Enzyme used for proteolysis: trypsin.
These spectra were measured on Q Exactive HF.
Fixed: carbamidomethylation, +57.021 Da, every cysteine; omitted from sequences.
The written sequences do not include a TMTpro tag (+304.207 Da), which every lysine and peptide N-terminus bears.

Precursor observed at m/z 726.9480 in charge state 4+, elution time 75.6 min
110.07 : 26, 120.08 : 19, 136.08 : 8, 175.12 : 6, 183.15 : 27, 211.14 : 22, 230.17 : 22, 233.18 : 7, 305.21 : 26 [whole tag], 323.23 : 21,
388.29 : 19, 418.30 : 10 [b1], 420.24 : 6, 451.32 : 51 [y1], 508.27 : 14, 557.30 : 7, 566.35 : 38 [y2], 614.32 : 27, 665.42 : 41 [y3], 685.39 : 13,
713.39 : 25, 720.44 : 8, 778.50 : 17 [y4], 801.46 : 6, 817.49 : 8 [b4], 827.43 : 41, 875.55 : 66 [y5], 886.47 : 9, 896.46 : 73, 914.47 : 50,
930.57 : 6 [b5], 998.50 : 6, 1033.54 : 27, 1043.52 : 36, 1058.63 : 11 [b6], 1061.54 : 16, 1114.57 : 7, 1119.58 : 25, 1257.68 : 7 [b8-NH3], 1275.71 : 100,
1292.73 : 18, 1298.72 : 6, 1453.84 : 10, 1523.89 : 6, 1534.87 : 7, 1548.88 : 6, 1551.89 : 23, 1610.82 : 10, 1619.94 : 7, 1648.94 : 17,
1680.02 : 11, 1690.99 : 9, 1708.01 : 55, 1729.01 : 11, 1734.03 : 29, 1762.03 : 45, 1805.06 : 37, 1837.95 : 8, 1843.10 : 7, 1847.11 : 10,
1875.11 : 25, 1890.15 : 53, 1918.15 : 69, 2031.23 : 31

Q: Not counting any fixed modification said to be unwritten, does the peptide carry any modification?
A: Negative.

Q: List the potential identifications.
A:
1. LRNELQTDKPIIPLVDK, probability 0.99

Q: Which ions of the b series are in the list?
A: b1, b4, b5 and b6.

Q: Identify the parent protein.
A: Damage-control phosphatase ARMT1 (Armt1, Q6AYT5), residues 65 to 81 (not unique: other genes encoding it, 1).